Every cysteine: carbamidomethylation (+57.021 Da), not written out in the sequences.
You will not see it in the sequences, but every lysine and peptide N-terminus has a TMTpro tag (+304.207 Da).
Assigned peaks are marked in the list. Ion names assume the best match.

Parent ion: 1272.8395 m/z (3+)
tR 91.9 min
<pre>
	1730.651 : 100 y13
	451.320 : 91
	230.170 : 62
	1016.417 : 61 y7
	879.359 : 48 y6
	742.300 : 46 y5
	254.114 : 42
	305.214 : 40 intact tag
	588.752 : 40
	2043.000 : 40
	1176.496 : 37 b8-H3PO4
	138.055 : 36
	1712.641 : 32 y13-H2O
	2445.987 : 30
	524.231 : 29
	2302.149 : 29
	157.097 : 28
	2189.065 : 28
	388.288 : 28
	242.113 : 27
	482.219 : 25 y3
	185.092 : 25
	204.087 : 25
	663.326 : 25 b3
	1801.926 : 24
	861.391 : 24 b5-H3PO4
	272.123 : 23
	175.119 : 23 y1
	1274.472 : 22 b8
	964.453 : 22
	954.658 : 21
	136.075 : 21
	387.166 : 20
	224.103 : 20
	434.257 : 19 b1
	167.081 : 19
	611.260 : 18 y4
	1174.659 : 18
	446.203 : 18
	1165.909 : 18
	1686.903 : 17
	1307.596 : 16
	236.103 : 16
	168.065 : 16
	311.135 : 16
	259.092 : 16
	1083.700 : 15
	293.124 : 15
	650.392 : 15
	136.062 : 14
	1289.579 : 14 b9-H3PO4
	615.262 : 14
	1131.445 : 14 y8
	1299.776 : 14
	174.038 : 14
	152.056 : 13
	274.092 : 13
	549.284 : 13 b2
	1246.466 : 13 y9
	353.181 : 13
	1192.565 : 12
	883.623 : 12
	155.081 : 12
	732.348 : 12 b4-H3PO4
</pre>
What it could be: {"EDNS[Phospho]EGEEILEEVGGDPEEEDDHHMEFCR": "99%"}
PTMs: phosphorylation on S4 | Error: -2.1 ppm | Share of listed intensity explained: 36% | Backbone bonds with an ion: 13 of 28 | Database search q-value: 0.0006 | Species: Mus musculus | Measured neutral mass: 3815.497 Da | Order taken from the database: S4-E8, I9-D16, P17-E20, F27-C28

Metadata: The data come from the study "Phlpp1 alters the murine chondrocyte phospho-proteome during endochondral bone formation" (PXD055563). Organism: Mus musculus. Conditions of this sample: material: chondrocytes; extract: phosphopeptide enriched (Fe-NTA); fraction: 06. Digestion: trypsin. Acquisition instrument: Orbitrap Fusion Lumos.